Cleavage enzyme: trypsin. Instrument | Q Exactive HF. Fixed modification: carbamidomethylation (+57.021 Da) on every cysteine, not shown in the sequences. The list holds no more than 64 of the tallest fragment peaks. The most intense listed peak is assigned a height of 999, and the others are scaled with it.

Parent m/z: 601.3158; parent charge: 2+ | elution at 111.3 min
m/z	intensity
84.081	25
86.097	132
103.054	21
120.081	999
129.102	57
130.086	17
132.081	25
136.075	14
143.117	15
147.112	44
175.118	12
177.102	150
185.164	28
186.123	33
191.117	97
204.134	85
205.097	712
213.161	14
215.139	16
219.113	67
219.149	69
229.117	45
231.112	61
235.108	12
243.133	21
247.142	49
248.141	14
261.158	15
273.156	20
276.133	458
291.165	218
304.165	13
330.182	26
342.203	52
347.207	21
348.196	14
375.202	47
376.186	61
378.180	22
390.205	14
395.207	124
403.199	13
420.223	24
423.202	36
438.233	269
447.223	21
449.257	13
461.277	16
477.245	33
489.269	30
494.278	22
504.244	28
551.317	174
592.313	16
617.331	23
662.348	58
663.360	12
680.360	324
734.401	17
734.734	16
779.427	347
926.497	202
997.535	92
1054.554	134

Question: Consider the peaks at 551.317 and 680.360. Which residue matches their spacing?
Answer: The match is glutamate (E): gap 129.043, residue mass 129.043.

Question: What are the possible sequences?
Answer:
1) FGAFVEIFSGK (near certain, 99%)

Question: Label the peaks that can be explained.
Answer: imm. F = 120.081 | b2 = 205.097 | b3 = 276.133 | y7 = 779.427 | y6 = 680.360 | y4 = 438.233 | y3 = 291.165 | y8 = 926.497 | y5 = 551.317 | a2 = 177.102 | y10 = 1054.554 | imm. L/I = 86.097 | a4 = 395.207 | int(AF-CO) = 191.117 | y9 = 997.535 | y2 = 204.134 | int(FV-CO) = 219.149 | int(AF) = 219.113 | int(FVE) = 376.186 | y6-H2O = 662.348 | y1-H2O = 129.102 | int(VEI) = 342.203 | int(FV) = 247.142 | int(GAFV) = 375.202 | int(VE) = 229.117 | y1 = 147.112 | b4 = 423.202 | y2-H2O = 186.123 | int(FVEI) = 489.269 | imm. K-NH3 = 84.081 | y4-H2O = 420.223 | int(AFVE) = 447.223 | int(EI) = 243.133 | y3-H2O = 273.156 | y1-NH3 = 130.086 | int(EI-CO) = 215.139 | parent-H2O²⁺ = 592.313 | int(IF) = 261.158 | a3 = 248.141 | int(FS) = 235.108